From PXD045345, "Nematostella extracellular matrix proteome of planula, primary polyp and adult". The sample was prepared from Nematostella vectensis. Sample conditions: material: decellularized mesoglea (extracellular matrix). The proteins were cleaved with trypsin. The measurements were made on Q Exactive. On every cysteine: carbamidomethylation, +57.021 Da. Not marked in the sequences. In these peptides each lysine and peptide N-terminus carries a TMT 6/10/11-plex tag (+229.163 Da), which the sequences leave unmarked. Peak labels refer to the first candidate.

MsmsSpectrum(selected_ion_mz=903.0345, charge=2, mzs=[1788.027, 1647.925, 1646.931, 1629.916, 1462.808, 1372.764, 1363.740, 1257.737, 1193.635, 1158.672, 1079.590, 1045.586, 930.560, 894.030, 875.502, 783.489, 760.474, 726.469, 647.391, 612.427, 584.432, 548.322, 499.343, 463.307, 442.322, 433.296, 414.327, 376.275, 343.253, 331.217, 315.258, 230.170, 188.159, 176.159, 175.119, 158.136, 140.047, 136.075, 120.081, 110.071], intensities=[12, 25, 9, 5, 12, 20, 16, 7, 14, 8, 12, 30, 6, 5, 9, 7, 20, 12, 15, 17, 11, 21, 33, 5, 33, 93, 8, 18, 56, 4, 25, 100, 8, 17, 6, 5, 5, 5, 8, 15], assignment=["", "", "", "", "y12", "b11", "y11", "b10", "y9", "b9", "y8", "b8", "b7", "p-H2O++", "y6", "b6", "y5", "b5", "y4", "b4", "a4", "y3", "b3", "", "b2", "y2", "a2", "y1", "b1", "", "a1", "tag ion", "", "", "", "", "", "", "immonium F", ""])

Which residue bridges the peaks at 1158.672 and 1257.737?
A residue mass of 99.068, that of valine (V), matches the observed gap of 99.065.

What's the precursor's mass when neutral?
The m/z less the proton mass (1.00728), all multiplied by 2, is 1804.054 Da.

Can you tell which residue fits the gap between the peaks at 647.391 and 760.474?
Peak-to-peak difference 113.083; matches leucine or isoleucine (L/I), residue mass 113.084.

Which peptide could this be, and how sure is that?
#1 LVGINGFDIVDGK (confidence 99%)